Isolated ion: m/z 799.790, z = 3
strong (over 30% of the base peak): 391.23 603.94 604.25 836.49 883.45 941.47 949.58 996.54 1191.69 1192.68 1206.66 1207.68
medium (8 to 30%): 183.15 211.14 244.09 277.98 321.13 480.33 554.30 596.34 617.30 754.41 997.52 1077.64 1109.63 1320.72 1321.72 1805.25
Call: LRPLPTSALQNPLIESIYPFK
Match probability: 99%
Runners-up: none
Modifications: none; Bonds covered: 11 of 20; Source protein: RQC trigger complex helicase SLH1 (SLH1, P53327); Residues: 1118-1138; Protein's organism: Saccharomyces cerevisiae; Measured neutral mass: 2396.348 Da; Order not shown by the fragments: L1-L4, P5-A8, S16-I17, P19-K21
Peaks accounted for: internal PL-CO (183.15) | internal PL (211.14) | y3 (391.23) | b4 (480.33) | y4 (554.30) | b11++ (596.34) | y6 (754.41) | b8 (836.49) | y7 (883.45) | b9 (949.58) | y8 (996.54) | b10 (1077.64) | y9 (1109.63) | b11 (1191.69) | b11 isotope (1192.68) | y10 (1206.66) | y11 (1320.72) | y11 isotope (1321.72)

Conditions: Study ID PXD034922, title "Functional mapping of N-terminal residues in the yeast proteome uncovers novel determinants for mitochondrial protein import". organism=Saccharomyces cerevisiae. Experimental condition: strain: BY4741; material: cells; genotype: MAK3-protein A tagged; treatment: bait Mak3p (NatC); extract: IgG affinity purification of translating ribosomes (sel-TRAP). Protease for the digest: trypsin. Measured on Q Exactive (HCD).